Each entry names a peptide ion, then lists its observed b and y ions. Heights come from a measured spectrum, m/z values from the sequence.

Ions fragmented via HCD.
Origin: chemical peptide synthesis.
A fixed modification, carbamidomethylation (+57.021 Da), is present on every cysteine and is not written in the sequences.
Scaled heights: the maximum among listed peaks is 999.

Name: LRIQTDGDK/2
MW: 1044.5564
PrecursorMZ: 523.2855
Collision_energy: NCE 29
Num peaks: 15
147.113 500 y1
262.140 130 y2
270.192 120 b2
319.161 799 y3
383.277 60 b3
434.188 60 y4
466.743 40 y8++
511.335 170 b4
535.236 120 y5
612.383 80 b5
663.294 40 y6
727.410 999 b6
776.378 180 y7
784.431 180 b7
899.458 799 b8

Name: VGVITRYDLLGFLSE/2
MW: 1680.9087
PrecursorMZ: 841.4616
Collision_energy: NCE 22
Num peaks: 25
148.060 220 y1
235.092 859 y2
256.166 90 b3
348.177 539 y3
369.250 70 b4
495.245 90 y4
509.290 70 b9++
552.266 270 y5
565.832 100 b10++
594.343 679 b11++
626.398 110 b6
665.350 220 y6
667.877 999 b12++
724.419 360 b13++
767.935 400 b14++
789.462 60 b7
904.489 140 b8
1017.573 440 b9
1130.657 949 b10
1187.678 599 b11
1212.626 70 y10
1313.674 100 y11
1334.747 949 b12
1426.758 60 y12
1447.831 340 b13

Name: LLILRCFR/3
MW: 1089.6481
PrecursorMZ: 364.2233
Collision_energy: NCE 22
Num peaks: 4
227.175 50 b2
376.205 80 y5++
432.747 999 y6++
489.289 659 y7++

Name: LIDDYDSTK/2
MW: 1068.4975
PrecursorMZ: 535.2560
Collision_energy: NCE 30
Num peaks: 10
147.113 30 y1
227.175 130 b2
248.160 30 y2
335.193 90 y3
342.202 20 b3
450.219 40 y4
613.283 120 y5
728.310 120 y6
843.337 999 y7
956.421 190 y8

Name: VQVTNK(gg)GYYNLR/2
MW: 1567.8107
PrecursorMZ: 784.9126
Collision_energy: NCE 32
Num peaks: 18
175.119 120 y1
228.134 879 b2
288.203 40 y2
327.203 110 b3
402.246 100 y3
428.250 20 b4
514.270 50 y7++
565.309 180 y4
571.291 40 y8++
621.815 50 y9++
671.349 60 y10++
728.373 140 y5
784.431 170 b6
785.394 999 y6
1027.532 290 y7
1141.575 370 y8
1242.623 799 y9
1341.691 569 y10

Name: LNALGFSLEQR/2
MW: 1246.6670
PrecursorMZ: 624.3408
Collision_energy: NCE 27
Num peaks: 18
175.119 30 y1
228.134 370 b2
299.171 609 b3
303.178 70 y2
412.255 50 b4
432.220 60 y3
469.277 20 b5
475.259 20 y8++
510.777 20 y9++
545.304 60 y4
567.799 10 y10++
616.345 20 b6
632.336 230 y5
779.405 190 y6
836.426 999 y7
949.510 300 y8
1020.547 270 y9
1134.590 40 y10

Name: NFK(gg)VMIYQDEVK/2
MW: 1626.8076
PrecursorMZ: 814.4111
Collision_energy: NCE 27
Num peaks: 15
147.113 90 y1
262.119 60 b2
490.251 80 y4
504.257 549 b3
603.325 250 b4
618.309 110 y5
683.855 400 y10++
734.365 100 b5
757.390 290 y11++
781.373 410 y6
847.449 140 b6
894.457 320 y7
1025.497 999 y8
1124.566 919 y9
1366.703 160 y10

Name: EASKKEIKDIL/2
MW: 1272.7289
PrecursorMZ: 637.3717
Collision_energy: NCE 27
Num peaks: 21
132.102 33 y1
201.087 44 b2
245.186 110 y2
288.119 11 b3
457.769 121 b8++
488.308 88 y4
493.816 22 y8++
515.282 274 b9++
537.332 110 y9++
544.309 33 b5
571.824 999 b10++
572.850 99 y10++
601.392 33 y5
673.352 44 b6
730.435 44 y6
786.436 99 b7
858.529 110 y7
914.531 44 b8
986.624 22 y8
1029.557 55 b9
1073.656 22 y9

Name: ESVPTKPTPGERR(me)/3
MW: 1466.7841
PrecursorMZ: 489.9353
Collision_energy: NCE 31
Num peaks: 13
189.135 30 y1
217.082 80 b2
314.680 20 y5++
345.236 20 y2
413.730 180 y7++
477.778 90 y8++
528.301 150 y9++
576.828 999 y10++
626.362 50 y11++
628.353 20 y5
640.336 10 b12++
669.878 30 y12++
826.453 40 y7

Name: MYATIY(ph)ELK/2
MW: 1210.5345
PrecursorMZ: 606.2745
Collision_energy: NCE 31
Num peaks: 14
147.113 80 y1
260.197 80 y2
295.111 450 b2
366.148 180 b3
373.180 10 y5++
389.239 60 y3
423.704 20 y6++
467.196 20 b4
540.754 10 y8++
632.269 360 y4
745.353 240 y5
846.401 569 y6
917.438 999 y7
1080.501 260 y8

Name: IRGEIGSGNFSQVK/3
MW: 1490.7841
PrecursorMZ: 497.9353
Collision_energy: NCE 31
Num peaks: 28
147.113 280 y1
228.632 60 b4++
246.181 220 y2
270.192 50 b2
285.174 20 b5++
304.674 90 y5++
313.685 20 b6++
327.214 20 b3
361.695 30 y6++
374.240 130 y3
385.711 20 b8++
433.722 80 y8++
442.733 20 b9++
456.257 999 b4
461.272 899 y4
516.267 70 b10++
569.341 430 b5
583.296 20 y11++
608.340 739 y5
626.362 689 b6
713.394 250 b7
722.383 300 y6
770.416 320 b8
779.405 330 y7
866.437 230 y8
884.458 300 b9
923.458 110 y9
1031.527 20 b10

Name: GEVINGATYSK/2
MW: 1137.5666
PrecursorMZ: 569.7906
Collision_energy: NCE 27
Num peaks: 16
147.113 30 y1
187.071 480 b2
234.145 70 y2
286.140 639 b3
397.208 70 y3
399.224 70 b4
427.224 50 y8++
476.759 80 y9++
498.256 90 y4
513.267 10 b5
569.293 60 y5
570.288 20 b6
626.314 320 y6
740.357 999 y7
853.441 669 y8
952.510 210 y9